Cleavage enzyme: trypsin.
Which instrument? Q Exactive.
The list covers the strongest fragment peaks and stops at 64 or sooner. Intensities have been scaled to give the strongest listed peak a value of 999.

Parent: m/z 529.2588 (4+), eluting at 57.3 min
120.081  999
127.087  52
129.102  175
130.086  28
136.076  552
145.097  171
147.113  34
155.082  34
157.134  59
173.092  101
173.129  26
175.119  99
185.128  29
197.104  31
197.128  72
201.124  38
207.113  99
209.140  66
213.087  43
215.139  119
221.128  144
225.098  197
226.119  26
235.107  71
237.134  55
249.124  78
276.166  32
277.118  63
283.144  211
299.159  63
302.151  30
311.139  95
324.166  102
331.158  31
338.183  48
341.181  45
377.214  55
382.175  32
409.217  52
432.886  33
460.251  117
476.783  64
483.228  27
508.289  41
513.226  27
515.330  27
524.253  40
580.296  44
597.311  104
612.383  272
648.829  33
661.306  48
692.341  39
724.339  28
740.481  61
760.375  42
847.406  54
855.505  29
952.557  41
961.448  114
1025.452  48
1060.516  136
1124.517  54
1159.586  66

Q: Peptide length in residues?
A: Length: 18 residues.

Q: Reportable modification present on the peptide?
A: Yes, it is modified: oxidation on M15.

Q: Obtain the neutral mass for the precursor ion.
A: Using (m/z − 1.00728) × 4, the mass is 2113.006 Da.

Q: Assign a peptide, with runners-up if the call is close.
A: ATFYALSHVVNSYHM(+15.99)TTR, 0.99

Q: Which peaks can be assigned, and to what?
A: 120.081 F immonium, 136.076 Y immonium, 145.097 a2, 155.082 b2-H2O, 157.134 internal-AL-CO, 173.092 b2, 173.129 internal-LS-CO, 175.119 y1, 185.128 internal-AL, 197.104 internal-SH-CO, 201.124 internal-LS, 207.113 internal-YA-CO, 209.140 internal-HV-CO, 221.128 internal-TF-CO, 225.098 internal-SH, 235.107 internal-YA, 237.134 internal-HV, 249.124 internal-TF, 276.166 y2, 283.144 internal-FY-CO, 299.159 y5-CH4SO 2+, 302.151 b3-H2O, 311.139 internal-FY, 324.166 internal-SHV, 331.158 y5 2+, 338.183 internal-LSH, 377.214 y3, 382.175 internal-FYA, 409.217 internal-ALSH, 460.251 y4-CH4SO, 483.228 b4, 513.226 y8 2+, 524.253 y4, 597.311 y5-CH4SO, 661.306 y5, 692.341 y12-CH4SO 2+, 724.339 y12 2+, 760.375 y6-CH4SO, 847.406 y7-CH4SO, 961.448 b17-H2O 2+, 1025.452 y8, 1060.516 y9-CH4SO, 1124.517 y9, 1159.586 y10-CH4SO

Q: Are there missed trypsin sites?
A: No missed sites.

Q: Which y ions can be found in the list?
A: y1, y2, y3, y4, y5, y8, y9 and y12.

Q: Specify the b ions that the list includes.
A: b2 and b4.

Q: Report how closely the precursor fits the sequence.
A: The deviation from the calculated m/z of 529.2586 is +0.5 ppm.